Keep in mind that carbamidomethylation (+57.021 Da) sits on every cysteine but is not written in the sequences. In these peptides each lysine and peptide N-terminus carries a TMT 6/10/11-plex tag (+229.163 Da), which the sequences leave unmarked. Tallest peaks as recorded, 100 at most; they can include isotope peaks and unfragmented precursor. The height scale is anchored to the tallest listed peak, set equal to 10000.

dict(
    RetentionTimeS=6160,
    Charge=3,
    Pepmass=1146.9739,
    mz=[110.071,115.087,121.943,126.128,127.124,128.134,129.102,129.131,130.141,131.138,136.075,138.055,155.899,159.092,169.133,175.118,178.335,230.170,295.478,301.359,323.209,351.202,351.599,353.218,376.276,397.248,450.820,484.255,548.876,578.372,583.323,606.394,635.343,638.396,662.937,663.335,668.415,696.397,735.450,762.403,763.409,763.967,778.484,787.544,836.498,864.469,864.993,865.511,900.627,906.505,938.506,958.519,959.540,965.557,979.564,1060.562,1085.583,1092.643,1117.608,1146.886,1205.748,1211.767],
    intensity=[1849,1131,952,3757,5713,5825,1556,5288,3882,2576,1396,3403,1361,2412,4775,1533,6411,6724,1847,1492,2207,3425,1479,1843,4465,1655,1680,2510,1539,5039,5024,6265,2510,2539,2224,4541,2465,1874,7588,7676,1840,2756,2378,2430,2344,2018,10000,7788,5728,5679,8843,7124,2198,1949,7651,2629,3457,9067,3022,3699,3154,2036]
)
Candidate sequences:
  KISIPVDISDSDM[Oxidation]MLNIINSSITTK 90%
  KISIPVDISDSDMM[Oxidation]LNIINSSITTK 5%
Mods: oxidation on M13
Matched intensity: 54%
Backbone bonds with an ion: 16 of 24
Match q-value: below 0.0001
Assigned peaks under the best match: 126.128 reporter ion; 127.124 reporter ion; 128.134 reporter ion; 129.131 reporter ion; 130.141 reporter ion; 131.138 reporter ion; 230.170 whole tag; 376.276 y1+; 397.248 internal-SIPV; 450.820 b4++; 548.876 b6++; 578.372 y3+; 606.394 b7++; 662.937 b8++; 763.967 b10++; 778.484 y5+; 787.544 b3+; 864.993 b12++; 865.511 y6+; 900.627 b4+; 938.506 b13++; 979.564 y7+; 1060.562 b15++; 1092.643 y8+; 1117.608 b16++; 1205.748 y9+; 1211.767 b7+

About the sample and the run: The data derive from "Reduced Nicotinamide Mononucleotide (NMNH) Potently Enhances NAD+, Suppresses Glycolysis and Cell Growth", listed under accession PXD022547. Sample from Homo sapiens. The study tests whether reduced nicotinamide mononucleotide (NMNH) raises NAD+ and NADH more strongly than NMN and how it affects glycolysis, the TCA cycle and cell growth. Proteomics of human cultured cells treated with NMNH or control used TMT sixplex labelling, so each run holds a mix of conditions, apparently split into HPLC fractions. Experimental condition: material: cultured cells. The sample was digested using trypsin. MS2 spectra: HCD, acquired on Orbitrap Fusion Lumos.